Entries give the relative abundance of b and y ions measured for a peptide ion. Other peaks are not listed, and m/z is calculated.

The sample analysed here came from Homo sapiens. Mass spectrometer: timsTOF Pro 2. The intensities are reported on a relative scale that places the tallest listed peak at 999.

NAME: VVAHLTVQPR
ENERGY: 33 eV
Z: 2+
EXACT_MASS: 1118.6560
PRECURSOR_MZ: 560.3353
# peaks
272.172  178 y2+
400.230  371 y3+
407.240  214 b4+
499.299  557 y4+
520.324  321 b5+
600.346  999 y5+
621.372  271 b6+
713.430  428 y6+
850.489  78 y7+
921.526  164 y8+

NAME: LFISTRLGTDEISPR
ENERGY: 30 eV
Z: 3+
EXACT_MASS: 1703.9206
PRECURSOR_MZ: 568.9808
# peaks
261.160  393 b2+
359.204  194 y3+
472.288  325 y4+
572.309  387 y10++
601.330  306 y5+
622.833  481 y11++
666.349  493 y12++
716.357  62 y6+
722.891  999 y13++
796.426  824 y14++
817.405  337 y7+
874.427  331 y8+
987.511  150 y9+

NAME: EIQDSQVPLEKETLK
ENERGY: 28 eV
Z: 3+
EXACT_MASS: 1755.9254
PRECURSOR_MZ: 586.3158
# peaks
361.245  525 y3+
371.193  935 b3+
374.216  628 y6++
479.284  999 y8++
490.287  282 y4+
528.819  371 y9++
618.382  320 y5+
636.364  666 y11++
693.877  640 y12++
747.425  141 y6+
757.907  371 y13++
800.378  141 b7+
860.509  448 y7+
957.562  986 y8+
1056.630  512 y9+
1184.688  307 y10+

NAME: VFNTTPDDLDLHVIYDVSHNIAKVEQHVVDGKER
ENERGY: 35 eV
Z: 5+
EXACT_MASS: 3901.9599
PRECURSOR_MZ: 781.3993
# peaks
247.144  215 b2+
361.187  284 b3+
462.235  646 b4+
604.305  264 y5+
861.468  999 y15++
1218.635  617 y21++

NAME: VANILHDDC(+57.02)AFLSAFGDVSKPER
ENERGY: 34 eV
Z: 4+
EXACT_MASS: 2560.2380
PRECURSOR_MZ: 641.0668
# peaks
285.156  627 b3+
308.674  808 y5++
401.214  106 y3+
415.722  372 y7++
444.233  234 y8++
511.324  244 b5+
517.767  999 y9++
553.285  414 y10++
555.256  712 b10++
596.801  128 y11++
616.341  967 y5+
648.383  244 b6+
715.410  383 y6+
764.367  287 b14++
830.437  606 y7+
887.458  393 y8+
1034.526  414 y9+
1105.564  276 y10+
1109.504  648 b10+

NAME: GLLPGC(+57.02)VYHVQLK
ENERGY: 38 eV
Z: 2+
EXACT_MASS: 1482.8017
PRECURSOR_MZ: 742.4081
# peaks
260.197  882 y2+
284.197  433 b3+
381.250  450 b4+
388.255  666 y3+
438.271  483 b5+
487.324  450 y4+
624.383  999 y5+
787.446  716 y6+
886.515  549 y7+
1046.545  400 y8+
1096.561  216 b10+
1103.567  816 y9+
1200.619  500 y10+
1224.619  183 b11+
1313.703  166 y11+

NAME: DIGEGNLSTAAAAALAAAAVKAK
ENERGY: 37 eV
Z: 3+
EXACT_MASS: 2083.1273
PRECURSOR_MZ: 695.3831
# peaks
218.150  928 y2+
346.245  510 y3+
415.182  479 b4+
445.313  102 y4+
516.350  235 y5+
563.851  377 y13++
586.247  387 b6+
587.388  428 y6+
649.893  560 y15++
658.425  652 y7+
693.409  224 y16++
699.331  255 b7+
729.462  540 y8+
749.951  102 y17++
835.483  398 y19++
842.546  336 y9+
913.583  306 y10+
928.515  652 y21++
984.620  326 y11+
1029.485  173 b11+
1055.657  816 y12+
1100.522  112 b12+
1126.694  999 y13+
1197.731  112 y14+
1298.779  285 y15+
1385.811  856 y16+
1498.895  112 y17+

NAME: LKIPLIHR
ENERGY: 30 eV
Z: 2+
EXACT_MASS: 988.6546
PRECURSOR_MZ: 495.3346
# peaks
242.186  179 b2+
312.178  186 y2+
355.270  386 b3+
425.262  172 y3+
565.407  76 b5+
635.399  999 y5+
748.483  310 y6+
876.578  172 y7+